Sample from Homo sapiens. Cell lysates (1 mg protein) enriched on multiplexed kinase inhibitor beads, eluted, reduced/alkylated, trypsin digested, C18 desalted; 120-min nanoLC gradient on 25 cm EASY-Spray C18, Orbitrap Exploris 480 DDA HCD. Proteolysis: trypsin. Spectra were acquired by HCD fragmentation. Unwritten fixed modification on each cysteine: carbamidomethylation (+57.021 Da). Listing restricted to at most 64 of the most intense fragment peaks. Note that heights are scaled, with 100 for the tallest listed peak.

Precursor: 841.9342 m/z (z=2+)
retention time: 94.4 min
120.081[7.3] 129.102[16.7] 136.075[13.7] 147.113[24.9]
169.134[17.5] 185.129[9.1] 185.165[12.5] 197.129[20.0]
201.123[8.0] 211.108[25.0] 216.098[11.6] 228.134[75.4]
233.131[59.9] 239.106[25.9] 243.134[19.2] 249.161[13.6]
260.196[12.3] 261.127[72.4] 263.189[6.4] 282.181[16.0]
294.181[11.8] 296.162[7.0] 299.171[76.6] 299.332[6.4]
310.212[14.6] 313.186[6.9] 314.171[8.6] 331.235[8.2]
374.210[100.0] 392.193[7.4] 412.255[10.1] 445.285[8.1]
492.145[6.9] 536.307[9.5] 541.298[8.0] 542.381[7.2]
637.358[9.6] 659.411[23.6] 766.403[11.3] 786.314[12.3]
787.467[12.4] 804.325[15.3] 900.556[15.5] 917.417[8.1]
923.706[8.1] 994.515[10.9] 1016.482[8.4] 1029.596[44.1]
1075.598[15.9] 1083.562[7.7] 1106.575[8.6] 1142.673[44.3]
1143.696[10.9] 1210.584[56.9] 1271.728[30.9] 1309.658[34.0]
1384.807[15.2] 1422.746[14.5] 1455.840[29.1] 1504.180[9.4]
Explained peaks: y1 +K at 147.113, y2 +F at 294.181, y4 +EI at 536.307, y5 +T at 637.358, y6 +E at 766.403, y8 +VE at 994.515, y10 +SE at 1210.584, y11 +V at 1309.658, y12 +L at 1422.746, b2 +M[Oxidation]L at 261.127, b3 +L at 374.210, y1-H2O at 129.102, b2-CH4SO at 197.129, b3-CH4SO at 310.212, b10-CH4SO at 1083.562, a2 at 233.131, immonium F at 120.081
Call: M[Oxidation]LLVSEVEETEIFK - 99%
Molecular formula: C75H123N15O26S | Calculated monoisotopic mass: 1681.8484 Da | Error: +3.2 ppm | Matched intensity: 39% | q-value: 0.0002 | Protein: Exportin-1 (XPO1, O14980) | Protein positions: 354-367 | Organism: Homo sapiens | Measured neutral mass: 1681.854 Da